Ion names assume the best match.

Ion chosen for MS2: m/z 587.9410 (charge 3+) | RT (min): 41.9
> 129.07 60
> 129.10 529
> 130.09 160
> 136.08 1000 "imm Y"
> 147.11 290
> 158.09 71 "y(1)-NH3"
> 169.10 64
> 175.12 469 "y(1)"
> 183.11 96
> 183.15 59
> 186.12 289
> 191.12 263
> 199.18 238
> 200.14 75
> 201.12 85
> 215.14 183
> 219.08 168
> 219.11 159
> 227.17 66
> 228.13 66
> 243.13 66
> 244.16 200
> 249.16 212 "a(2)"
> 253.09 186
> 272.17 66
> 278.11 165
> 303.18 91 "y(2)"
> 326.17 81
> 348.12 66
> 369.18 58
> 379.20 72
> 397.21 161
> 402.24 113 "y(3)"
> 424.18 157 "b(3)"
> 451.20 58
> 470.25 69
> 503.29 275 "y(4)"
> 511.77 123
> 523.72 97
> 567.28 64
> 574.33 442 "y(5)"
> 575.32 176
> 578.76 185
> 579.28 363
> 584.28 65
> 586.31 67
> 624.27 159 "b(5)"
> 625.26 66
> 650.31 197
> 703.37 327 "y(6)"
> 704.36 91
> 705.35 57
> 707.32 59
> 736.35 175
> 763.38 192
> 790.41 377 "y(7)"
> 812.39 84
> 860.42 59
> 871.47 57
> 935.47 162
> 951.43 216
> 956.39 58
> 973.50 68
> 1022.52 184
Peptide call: YIM[Oxidation]AEYNASEATVQR
ID confidence: near certain
Close rivals: none
Formula: C75H116N20O27S
Error: -1.6 ppm
From protein: H15 domain-containing protein (100116183, A0A7M7G1N2)
Residues: 35-49
Protein's organism: Nasonia vitripennis
Measured neutral mass: 1760.801 Da

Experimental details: In terms of species, the sample is from Nasonia vitripennis. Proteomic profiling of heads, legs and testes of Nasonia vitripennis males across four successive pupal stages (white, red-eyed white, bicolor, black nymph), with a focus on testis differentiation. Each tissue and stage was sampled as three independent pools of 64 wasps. Cleaved with trypsin. Mass spectrometer used: Q Exactive HF.